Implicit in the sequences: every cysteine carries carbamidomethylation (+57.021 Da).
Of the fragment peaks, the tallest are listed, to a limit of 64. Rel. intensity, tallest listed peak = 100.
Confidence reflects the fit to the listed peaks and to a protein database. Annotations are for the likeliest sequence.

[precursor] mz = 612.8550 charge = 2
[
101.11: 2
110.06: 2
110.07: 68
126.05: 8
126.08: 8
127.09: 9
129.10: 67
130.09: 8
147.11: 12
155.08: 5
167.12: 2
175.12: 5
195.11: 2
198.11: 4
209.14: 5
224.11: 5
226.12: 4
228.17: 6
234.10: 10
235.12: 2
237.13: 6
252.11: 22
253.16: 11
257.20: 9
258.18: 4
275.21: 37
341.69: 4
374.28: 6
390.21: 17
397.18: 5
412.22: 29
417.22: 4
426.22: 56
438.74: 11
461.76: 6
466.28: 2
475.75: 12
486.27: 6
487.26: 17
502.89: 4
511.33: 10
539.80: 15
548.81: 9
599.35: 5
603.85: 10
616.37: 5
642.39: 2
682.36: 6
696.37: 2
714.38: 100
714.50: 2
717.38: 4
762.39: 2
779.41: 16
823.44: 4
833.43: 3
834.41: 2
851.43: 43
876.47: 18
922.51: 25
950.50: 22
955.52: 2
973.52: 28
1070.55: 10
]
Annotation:
| m/z | ion |
|---|---|
| 147.11 | y1 +K |
| 275.21 | y2 +K |
| 374.28 | y3 +V |
| 511.33 | y4 +H |
| 955.52 | y8 |
| 486.27 | b4 |
| 599.35 | b5 +I |
| 714.38 | b6 +D |
| 851.43 | b7 +H |
| 426.22 | b7++ |
| 950.50 | b8 +V |
| 475.75 | b8++ |
| 539.80 | b9++ +K |
| 129.10 | y1-H2O |
| 130.09 | y1-NH3 |
| 257.20 | y2-H2O |
| 258.18 | y2-NH3 |
| 253.16 | b2-NH3 |
| 696.37 | b6-H2O |
| 833.43 | b7-H2O |
| 834.41 | b7-NH3 |
| 417.22 | b7-H2O++ |
| 823.44 | a7 |
| 922.51 | a8 |
| 603.85 | parent-H2O++ |
| 209.14 | int HV-CO |
| 228.17 | int VK |
| 237.13 | int HV |
| 101.11 | imm K |
| 110.07 | imm H |
Suggested sequence: LRSEIDHVKK
Match probability: 0.99
Other contenders: n/a
Modifications: none; Formula: C53H93N17O16; Calculated monoisotopic mass: 1223.6986 Da; Precursor mass error: -2.6 ppm; Explained intensity: 66%; Bond coverage: 7 of 9; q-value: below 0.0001; Residues the ladder does not order: L1-R2, S3-E4

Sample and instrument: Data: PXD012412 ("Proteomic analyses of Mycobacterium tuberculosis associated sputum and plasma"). Organisms in this study: Mycobacterium tuberculosis and Homo sapiens. Sample details: extract: FASP tryptic digest. Peptides were produced with trypsin as the protease. The instrument was Q Exactive, and the fragmentation method was HCD.